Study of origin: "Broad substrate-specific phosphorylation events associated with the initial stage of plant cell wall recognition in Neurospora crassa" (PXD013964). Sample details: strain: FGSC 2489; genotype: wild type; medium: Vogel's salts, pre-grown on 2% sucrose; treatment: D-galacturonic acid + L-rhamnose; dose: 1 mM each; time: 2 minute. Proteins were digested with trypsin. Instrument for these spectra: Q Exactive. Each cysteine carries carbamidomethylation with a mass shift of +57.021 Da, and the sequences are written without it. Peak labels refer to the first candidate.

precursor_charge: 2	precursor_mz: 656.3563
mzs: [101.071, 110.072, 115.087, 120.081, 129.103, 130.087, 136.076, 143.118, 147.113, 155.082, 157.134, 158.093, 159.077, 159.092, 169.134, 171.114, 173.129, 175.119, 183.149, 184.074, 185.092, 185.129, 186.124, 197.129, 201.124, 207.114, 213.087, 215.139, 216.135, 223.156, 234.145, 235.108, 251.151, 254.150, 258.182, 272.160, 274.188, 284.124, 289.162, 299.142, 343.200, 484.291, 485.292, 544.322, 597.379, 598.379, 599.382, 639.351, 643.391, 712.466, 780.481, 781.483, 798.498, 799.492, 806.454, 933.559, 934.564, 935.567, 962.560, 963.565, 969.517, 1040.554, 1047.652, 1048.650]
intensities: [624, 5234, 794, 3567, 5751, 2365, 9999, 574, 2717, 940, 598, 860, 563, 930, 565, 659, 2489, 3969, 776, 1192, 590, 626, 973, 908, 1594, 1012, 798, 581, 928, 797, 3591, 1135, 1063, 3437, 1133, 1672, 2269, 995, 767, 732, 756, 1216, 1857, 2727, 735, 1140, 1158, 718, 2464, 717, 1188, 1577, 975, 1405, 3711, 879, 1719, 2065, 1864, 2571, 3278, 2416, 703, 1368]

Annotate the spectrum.
175.12 = y1 +R, 544.32 = y5, 643.39 = y6 +V, 806.45 = y7 +Y, 969.52 = y8 +Y, 1040.55 = y9 +A, 159.08 = b2 +AS, 272.16 = b3 +I, 343.20 = b4 +A, 158.09 = y1-17, 254.15 = b3-18, 101.07 = immonium Q, 136.08 = immonium Y

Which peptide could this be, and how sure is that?
ASIAYYVGQALR - 99%

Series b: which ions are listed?
b2, b3 and b4.

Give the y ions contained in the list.
y1, y5, y6, y7, y8 and y9.

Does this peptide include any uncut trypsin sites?
None were missed.

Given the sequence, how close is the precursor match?
Theory gives m/z 656.3564; the error is then -0.2 ppm.